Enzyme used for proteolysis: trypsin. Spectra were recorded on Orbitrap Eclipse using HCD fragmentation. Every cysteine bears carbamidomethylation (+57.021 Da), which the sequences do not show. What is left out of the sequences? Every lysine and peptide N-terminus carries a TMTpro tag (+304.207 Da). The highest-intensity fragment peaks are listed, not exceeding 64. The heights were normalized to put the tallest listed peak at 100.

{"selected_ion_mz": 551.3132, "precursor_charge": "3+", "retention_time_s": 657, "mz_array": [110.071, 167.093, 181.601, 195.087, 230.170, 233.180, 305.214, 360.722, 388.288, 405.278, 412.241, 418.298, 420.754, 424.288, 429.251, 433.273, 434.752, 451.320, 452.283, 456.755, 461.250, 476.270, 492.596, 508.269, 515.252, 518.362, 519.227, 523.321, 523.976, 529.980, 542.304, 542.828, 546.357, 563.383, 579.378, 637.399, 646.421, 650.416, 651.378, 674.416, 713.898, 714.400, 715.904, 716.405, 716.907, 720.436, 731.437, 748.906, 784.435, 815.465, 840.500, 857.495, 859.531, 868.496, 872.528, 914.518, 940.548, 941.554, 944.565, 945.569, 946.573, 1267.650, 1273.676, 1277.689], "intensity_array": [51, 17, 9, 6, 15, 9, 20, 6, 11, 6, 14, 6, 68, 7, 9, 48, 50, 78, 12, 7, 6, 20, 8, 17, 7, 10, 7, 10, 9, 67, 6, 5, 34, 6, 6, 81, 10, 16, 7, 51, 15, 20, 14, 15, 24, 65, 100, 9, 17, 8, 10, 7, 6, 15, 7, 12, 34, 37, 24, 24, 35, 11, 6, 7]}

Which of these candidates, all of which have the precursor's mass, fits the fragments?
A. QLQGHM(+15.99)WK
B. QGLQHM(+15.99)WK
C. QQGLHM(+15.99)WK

The answer is A. b and y ions with a match: 11 for A, 9 for B and 9 for C.

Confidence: high
Fragment assignments: 731.437 b4; 637.399 y2; 451.320 y1; 529.980 p-CH4SO 3+; 720.436 y3-CH4SO; 674.416 b3; 110.071 H immonium; 434.752 b5 2+; 433.273 b1; 546.357 b2; 305.214 intact tag; 167.093 GH-CO internal; 508.269 b6 2+; 784.435 y3; 868.496 b5; 914.518 y5-CH4SO; 840.500 a5; 646.421 a3; 518.362 a2; 429.251 y4-CH4SO 2+; 857.495 y4-CH4SO; 461.250 y4 2+; 195.087 GH internal; 405.278 a1